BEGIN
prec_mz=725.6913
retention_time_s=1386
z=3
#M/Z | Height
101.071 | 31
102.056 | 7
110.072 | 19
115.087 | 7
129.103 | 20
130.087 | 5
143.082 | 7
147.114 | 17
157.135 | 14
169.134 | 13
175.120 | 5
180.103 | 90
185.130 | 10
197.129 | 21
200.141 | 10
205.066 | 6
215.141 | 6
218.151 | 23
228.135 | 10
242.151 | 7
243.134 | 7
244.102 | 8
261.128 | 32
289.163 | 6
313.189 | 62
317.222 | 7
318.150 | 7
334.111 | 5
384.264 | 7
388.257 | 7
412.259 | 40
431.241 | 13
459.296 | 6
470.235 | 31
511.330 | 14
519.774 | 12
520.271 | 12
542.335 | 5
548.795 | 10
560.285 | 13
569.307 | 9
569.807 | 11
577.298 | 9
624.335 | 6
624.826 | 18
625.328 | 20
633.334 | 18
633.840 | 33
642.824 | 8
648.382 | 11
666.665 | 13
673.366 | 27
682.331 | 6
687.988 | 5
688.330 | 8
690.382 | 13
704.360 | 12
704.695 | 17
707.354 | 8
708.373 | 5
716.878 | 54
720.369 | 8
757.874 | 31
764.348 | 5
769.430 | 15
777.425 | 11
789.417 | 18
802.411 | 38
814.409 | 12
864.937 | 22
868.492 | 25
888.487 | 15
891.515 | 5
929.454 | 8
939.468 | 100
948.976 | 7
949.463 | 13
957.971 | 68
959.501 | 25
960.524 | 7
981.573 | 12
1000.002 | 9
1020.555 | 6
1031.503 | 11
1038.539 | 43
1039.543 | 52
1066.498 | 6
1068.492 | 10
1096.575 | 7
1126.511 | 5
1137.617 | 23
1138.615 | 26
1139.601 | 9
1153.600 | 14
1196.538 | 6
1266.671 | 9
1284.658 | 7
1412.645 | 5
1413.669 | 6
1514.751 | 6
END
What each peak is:
  147.114 y1 +K
  218.151 y2 +A
  317.222 y3 +V
  388.257 y4 +A
  459.296 y5 +A
  789.417 y8 +NSE
  888.487 y9 +V
  959.501 y10 +A
  1096.575 y11 +H
  548.795 y11²⁺
  1153.600 y12 +G
  577.298 y12²⁺
  1284.658 y13 +M
  642.824 y13²⁺
  1413.669 y14 +E
  707.354 y14²⁺
  1514.751 y15 +T
  757.874 y15²⁺
  814.409 y16²⁺ +L
  864.937 y17²⁺ +T
  929.454 y18²⁺ +E
  957.971 y19²⁺ +G
  1031.503 y20²⁺ +M(+15.99)
  261.128 b2 +LM(+15.99)
  318.150 b3 +G
  129.103 y1-H2O
  130.087 y1-NH3
  200.141 y2-H2O
  948.976 y19-H2O²⁺
  949.463 y19-NH3²⁺
  197.129 b2-CH4SO
  704.360 p-CH4SO³⁺
  242.151 int AAV
  334.111 int M(+15.99)GE
  102.056 E immonium
  110.072 H immonium
  704.695 p-CH4SO³⁺+i
Suggested sequence: LM(+15.99)GETLTEMGHAVNSEAAVAK
Match confidence: confident, 99%
PTMs: oxidation on M2
Elemental formula: C90H151N25O33S2
Precursor mass error: +8.0 ppm
Bonds covered: 18 of 20
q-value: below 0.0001
From protein: 2-aminoethylphosphonate-pyruvate transaminase (DEACI_1643, A0A8S0X4Q4)
Location: 359-379
Protein's organism: Acididesulfobacillus acetoxydans
Order not fixed by the main ion series: N14-E16
Probably co-isolated: ALQVVHEIEAAGGR (2+, m/z 725.40): y1 175.120, b2 185.130, y3 289.163, b3 313.189, b4 412.259, y5 431.241, b5 511.330, y6 560.285, b6 648.382, y7 673.366, b7 777.425, y8 802.411, y9 939.468, y10 1038.539

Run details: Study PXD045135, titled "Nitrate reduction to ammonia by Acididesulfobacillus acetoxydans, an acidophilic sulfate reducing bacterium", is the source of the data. The material is from Acididesulfobacillus acetoxydans. The proteins were cleaved with trypsin. Tandem mass spectra were obtained on Orbitrap Exploris 480 by means of HCD fragmentation.